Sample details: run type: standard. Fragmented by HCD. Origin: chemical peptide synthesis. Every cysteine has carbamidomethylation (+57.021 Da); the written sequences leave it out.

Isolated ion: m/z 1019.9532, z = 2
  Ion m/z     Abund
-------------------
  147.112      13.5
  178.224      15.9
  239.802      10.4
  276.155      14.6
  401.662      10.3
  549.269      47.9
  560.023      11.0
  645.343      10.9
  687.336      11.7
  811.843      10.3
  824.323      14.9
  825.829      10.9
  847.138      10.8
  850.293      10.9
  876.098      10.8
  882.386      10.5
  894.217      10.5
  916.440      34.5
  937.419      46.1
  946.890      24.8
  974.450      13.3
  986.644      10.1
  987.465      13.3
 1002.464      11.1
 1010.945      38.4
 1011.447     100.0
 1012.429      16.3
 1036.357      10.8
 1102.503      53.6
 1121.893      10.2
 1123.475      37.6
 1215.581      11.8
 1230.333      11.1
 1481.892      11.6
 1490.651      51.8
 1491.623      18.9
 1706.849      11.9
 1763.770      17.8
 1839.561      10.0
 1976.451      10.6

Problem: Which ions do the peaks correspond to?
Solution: 147.112 -> y1; 276.155 -> y2; 549.269 -> y4; 824.323 -> y6; 825.829 -> b14^2; 882.386 -> b15^2; 916.440 -> b8; 937.419 -> y7; 946.890 -> b16^2; 987.465 -> b9; 1010.945 -> parent-H2O^2; 1011.447 -> parent-NH3^2; 1102.503 -> b10; 1123.475 -> y9; 1215.581 -> b11; 1490.651 -> b13; 1763.770 -> b15

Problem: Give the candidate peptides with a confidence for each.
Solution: SGRLICNDADLCDCLEK, probability 0.99

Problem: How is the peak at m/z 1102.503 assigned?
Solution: m/z 1102.503 is labelled b10, which refers to the first 10 residues (SGRLICNDAD), charge 1+.

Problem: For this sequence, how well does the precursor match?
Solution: The m/z should be 1019.9532 in theory, so the error is 0.0 ppm.

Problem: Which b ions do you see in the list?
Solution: b8, b9, b10, b11, b13, b14, b15 and b16.

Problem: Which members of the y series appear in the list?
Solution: y1, y2, y4, y6, y7 and y9.